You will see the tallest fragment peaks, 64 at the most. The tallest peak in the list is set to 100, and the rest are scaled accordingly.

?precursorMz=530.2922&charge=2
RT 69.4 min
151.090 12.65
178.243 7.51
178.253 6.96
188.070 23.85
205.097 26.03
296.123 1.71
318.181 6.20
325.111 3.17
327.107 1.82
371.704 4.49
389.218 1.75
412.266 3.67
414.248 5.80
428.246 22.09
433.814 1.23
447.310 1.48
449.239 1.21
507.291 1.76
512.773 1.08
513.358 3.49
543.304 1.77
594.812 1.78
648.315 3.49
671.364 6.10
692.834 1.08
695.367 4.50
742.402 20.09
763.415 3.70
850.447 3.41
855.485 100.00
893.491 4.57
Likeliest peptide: RAAIMQALW [0.99]
PTMs: none | Chemical formula: C48H78N14O11S | Calculated monoisotopic mass: 1058.5695 Da | Precursor mass error: +0.3 ppm | Backbone bonds with an ion: 5 of 8 | Protein: SWI/SNF-related matrix-associated actin-dependent regulator of chromatin subfamily D member 2 (SMARCD2, Q92925) | Position in protein: 328-336 | Protein's organism: Homo sapiens | Measured neutral mass: 1058.570 Da | Residues the ladder does not order: R1-I4
Annotation:
m/z 205.097: y1
m/z 318.181: y2
m/z 371.704: b7^2
m/z 389.218: y3
m/z 412.266: b4
m/z 428.246: b8^2
m/z 543.304: b5
m/z 648.315: y5
m/z 671.364: b6
m/z 742.402: b7
m/z 855.485: b8

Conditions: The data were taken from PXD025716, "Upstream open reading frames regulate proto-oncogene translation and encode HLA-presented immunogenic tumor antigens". organism=Homo sapiens. The sample: material: CD34-enriched hematopoietic progenitor cells from mobilized blood; clinical group: benign (no hematological malignancy); extract: HLA class I peptides (W6/32 immunoaffinity); method: nano-LC-MS/MS, Orbitrap Fusion Lumos, CID, positive. Digestion: none; peptides measured without protease treatment. Note that fragmentation was by CID.